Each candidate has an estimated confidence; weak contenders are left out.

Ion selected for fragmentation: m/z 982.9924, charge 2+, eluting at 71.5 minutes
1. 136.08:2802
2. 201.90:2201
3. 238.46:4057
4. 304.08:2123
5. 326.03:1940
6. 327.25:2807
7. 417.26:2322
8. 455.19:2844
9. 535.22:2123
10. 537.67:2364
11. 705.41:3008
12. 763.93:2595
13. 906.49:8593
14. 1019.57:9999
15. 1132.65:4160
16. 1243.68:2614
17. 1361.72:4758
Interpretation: AGGTGEMTQLLNSLC[Carbamidomethyl]TAIK (low)
Measured neutral mass: 1963.970 Da
Assigned peaks:
1. 136.08:2802 (unknown)
2. 201.90:2201 (unknown)
3. 238.46:4057 (unknown)
4. 304.08:2123 (unknown)
5. 326.03:1940 (unknown)
6. 327.25:2807 (unknown)
7. 417.26:2322 (unknown)
8. 455.19:2844 (b6-H2O)
9. 535.22:2123 (unknown)
10. 537.67:2364 (unknown)
11. 705.41:3008 (unknown)
12. 763.93:2595 (unknown)
13. 906.49:8593 (y8)
14. 1019.57:9999 (y9)
15. 1132.65:4160 (y10)
16. 1243.68:2614 (y11-NH3)
17. 1361.72:4758 (y12)

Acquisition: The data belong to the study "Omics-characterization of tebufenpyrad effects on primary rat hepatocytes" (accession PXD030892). The sample was obtained from Rattus norvegicus. Sample conditions: treatment: vehicle (DMSO); dose: 0 µM (1% DMSO); time: 24 h. Digestion: trypsin. Source instrument: Q Exactive.